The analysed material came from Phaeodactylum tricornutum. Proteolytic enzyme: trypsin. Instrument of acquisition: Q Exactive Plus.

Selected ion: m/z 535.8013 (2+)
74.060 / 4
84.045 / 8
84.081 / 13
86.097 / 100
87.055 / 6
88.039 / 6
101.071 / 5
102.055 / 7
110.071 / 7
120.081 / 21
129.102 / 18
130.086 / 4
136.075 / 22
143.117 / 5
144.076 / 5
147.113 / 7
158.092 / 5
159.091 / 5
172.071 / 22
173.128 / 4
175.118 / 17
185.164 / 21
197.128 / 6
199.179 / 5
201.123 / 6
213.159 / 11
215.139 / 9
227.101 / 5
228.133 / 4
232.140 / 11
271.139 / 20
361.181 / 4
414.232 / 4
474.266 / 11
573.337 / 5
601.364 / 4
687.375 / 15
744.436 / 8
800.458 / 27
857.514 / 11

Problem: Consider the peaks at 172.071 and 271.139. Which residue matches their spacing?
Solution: The gap amounts to 99.068; the matching residue is valine (V) at residue mass 99.068.

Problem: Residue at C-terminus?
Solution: Arginine [R].

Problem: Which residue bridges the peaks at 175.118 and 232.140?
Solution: Measured gap 57.022 versus residue mass 57.021: a match to glycine (G).

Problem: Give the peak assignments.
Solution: 175.118 -> y(1), 232.140 -> y(2), 361.181 -> y(3), 474.266 -> y(4), 573.337 -> y(5), 687.375 -> y(6), 800.458 -> y(7), 172.071 -> b(2), 271.139 -> b(3), 158.092 -> y(1)-NH3, 87.055 -> a(1), 144.076 -> a(2), 185.164 -> internal VL-CO, 213.159 -> internal VL, 228.133 -> internal LN, 84.045 -> E-H2O immonium, 86.097 -> L/I immonium, 102.055 -> E immonium

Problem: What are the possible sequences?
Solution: NGVLNVLEGR (99%)

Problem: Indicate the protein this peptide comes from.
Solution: ADF-H domain-containing protein (PHATRDRAFT_33077, B7FTG3), residues 121 to 130.